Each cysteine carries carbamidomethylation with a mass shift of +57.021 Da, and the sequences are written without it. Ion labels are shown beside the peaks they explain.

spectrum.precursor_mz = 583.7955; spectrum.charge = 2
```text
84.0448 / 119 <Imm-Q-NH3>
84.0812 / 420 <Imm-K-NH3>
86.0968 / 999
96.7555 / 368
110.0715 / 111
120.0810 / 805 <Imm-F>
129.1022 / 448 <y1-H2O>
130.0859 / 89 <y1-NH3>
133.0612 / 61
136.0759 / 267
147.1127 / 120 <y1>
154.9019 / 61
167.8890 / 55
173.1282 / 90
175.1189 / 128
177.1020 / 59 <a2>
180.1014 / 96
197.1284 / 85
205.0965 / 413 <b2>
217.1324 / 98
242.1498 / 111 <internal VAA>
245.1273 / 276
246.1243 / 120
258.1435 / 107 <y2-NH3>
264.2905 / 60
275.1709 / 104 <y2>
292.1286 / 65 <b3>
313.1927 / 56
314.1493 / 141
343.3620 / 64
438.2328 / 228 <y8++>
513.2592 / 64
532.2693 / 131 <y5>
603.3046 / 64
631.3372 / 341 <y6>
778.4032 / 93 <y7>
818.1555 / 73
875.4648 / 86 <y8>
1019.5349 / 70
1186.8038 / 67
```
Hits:
- FGSPFVAADQK (0.99)
PTMs: none; Theoretical neutral mass: 1165.5768 Da; Precursor error: -0.3 ppm; Cleavages seen: 7 of 10; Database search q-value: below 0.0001; Neutral mass: 1165.576 Da

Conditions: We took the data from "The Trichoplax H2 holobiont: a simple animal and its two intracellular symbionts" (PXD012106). Species of origin: Trichoplax sp. H2. The digesting enzyme was trypsin. Fragmentation was carried out by HCD, with Q Exactive as the instrument.